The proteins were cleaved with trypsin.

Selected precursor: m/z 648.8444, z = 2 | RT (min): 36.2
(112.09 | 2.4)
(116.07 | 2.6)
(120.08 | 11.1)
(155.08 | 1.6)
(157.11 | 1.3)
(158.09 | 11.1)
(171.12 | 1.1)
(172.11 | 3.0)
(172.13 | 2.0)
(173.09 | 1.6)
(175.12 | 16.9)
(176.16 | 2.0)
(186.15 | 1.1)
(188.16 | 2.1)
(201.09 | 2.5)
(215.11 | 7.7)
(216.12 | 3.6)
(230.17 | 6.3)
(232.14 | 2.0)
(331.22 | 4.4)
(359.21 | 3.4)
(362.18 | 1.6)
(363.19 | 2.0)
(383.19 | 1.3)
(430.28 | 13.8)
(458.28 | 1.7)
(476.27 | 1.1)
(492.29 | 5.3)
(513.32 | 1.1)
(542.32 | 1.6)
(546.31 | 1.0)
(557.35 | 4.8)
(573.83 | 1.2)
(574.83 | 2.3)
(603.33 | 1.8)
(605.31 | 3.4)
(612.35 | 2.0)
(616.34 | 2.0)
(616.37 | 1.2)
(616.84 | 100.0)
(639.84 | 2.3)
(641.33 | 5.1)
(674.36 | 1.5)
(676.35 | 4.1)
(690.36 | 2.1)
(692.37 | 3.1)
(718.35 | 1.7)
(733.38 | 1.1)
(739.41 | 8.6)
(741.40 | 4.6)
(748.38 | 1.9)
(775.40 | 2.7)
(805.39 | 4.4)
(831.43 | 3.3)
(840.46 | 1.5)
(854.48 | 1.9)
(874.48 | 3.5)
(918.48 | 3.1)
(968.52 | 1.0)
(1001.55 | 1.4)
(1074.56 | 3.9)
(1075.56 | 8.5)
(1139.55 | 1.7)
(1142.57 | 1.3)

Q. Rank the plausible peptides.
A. [TMT6plex]-EVM[Oxidation]AELFGR - 0.99

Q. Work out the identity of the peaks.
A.
175.12 y1
232.14 y2
492.29 y4
692.37 y6
359.21 b1
458.28 b2
605.31 b3
676.35 b4
805.39 b5
918.48 b6
157.11 y1-H2O
158.09 y1-NH3
215.11 y2-NH3
362.18 y3-NH3
603.33 y5-H2O
674.36 y6-H2O
775.40 y7-CH4SO
874.48 y8-CH4SO
612.35 b4-CH4SO
741.40 b5-CH4SO
854.48 b6-CH4SO
1001.55 b7-CH4SO
331.22 a1
430.28 a2
616.84 precursor-CH4SO²⁺
639.84 precursor-H2O²⁺
112.09 imm. R-NH3
120.08 imm. F
230.17 whole tag

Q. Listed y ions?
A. y1, y2, y4 and y6.

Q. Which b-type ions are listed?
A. b1, b2, b3, b4, b5 and b6.

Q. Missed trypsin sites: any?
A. No missed cleavages.